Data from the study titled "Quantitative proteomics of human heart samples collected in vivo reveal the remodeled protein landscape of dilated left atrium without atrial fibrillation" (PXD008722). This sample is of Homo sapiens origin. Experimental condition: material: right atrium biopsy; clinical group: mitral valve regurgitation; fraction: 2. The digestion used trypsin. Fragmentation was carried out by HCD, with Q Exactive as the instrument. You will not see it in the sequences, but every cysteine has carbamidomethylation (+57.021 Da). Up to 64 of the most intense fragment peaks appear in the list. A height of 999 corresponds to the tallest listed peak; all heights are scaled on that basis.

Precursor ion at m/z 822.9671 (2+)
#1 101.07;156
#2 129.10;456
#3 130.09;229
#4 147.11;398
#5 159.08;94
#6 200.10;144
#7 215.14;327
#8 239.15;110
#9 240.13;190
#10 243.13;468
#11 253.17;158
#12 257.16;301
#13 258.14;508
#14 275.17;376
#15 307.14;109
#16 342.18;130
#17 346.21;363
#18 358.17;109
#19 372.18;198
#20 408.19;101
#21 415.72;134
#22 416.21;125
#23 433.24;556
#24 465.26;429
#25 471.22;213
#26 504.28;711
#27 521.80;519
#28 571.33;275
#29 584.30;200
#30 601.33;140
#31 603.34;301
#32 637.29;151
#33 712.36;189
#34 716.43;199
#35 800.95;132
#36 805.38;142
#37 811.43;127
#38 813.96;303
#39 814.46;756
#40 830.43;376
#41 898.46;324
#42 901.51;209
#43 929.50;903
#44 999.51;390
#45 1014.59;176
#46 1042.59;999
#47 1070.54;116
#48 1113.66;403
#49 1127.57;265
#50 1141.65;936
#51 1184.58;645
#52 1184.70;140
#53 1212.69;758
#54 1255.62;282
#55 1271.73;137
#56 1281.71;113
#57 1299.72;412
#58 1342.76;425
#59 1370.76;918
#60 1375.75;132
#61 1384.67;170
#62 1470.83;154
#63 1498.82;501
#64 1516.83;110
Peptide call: IRTTETQVLVASAQK
Estimated confidence: 99%
Alternative assignments: none
PTMs: none
Formula: C70H125N21O24
Neutral mass: 1643.920 Da
Residues whose order the peaks leave open: I1-R2, T3-E5, T6-Q7
Interpreted peaks: b9 at 1042.59 | b10 at 1141.65 | b13 at 1370.76 | b8 at 929.50 | b11 at 1212.69 | precursor-NH3(2+) at 814.46 | y5 at 504.28 | y4 at 433.24 | b9(2+) at 521.80 | y2-NH3 at 258.14 | b14 at 1498.82 | y1-H2O at 129.10 | b8(2+) at 465.26 | a13 at 1342.76 | b12 at 1299.72 | a10 at 1113.66 | y1 at 147.11 | b7 at 830.43 | y2 at 275.17 | y3 at 346.21 | precursor-H2O(2+) at 813.96 | y6 at 603.34 | y2-H2O at 257.16 | b10(2+) at 571.33 | y1-NH3 at 130.09 | a8 at 901.51 | b5-NH3 at 584.30 | y7 at 716.43 | a9 at 1014.59 | b2-NH3 at 253.17 | immonium Q at 101.07 | a14 at 1470.83 | internal AQ at 200.10 | a11 at 1184.70 | b5 at 601.33 | a12 at 1271.73 | b7(2+) at 415.72 | y13 at 1375.75 | y4-NH3 at 416.21 | b12-H2O at 1281.71 | internal ASAQ at 358.17 | internal AS at 159.08